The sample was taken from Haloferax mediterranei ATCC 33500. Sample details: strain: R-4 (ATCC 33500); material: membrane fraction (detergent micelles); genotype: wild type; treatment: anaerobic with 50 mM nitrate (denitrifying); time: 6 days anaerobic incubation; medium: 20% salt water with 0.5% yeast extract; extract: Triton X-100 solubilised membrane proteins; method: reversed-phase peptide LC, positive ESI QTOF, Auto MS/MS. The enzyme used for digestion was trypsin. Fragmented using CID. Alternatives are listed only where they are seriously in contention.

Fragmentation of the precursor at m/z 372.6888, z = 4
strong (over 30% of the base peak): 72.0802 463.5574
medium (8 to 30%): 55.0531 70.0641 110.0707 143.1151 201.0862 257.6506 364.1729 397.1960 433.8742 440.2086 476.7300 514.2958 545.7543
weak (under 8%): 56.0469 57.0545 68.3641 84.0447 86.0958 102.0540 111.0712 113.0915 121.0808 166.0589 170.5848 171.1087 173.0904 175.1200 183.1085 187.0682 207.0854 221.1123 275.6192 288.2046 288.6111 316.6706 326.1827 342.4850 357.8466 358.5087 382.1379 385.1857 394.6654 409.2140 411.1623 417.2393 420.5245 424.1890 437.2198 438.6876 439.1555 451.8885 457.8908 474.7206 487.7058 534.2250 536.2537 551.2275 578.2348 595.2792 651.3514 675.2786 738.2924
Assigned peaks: 70.0641 [Imm-P], 72.0802 [Imm-V], 84.0447 [Imm-E-H2O], 86.0958 [Imm-L/I], 102.0540 [Imm-E], 110.0707 [Imm-H], 143.1151 [a2], 173.0904 [internal AE-CO], 175.1200 [y1], 201.0862 [internal AE], 257.6506 [y4++], 288.2046 [y2], 326.1827 [y5++], 382.1379 [internal EDH], 417.2393 [y3], 439.1555 [internal HGED], 463.5574 [y12+++], 476.7300 [y8++], 514.2958 [y4], 536.2537 [b10++], 651.3514 [y5]
Possible peptides: {"VAEVHGEDHPELR": 0.99}
Chemical formula: C63H98N20O22
Theoretical neutral mass: 1486.7165 Da
Share of listed intensity explained: 61%
Bond coverage: 7 of 12
Neutral mass: 1486.726 Da
Stretches of unproven order: A2-H5, G6-D8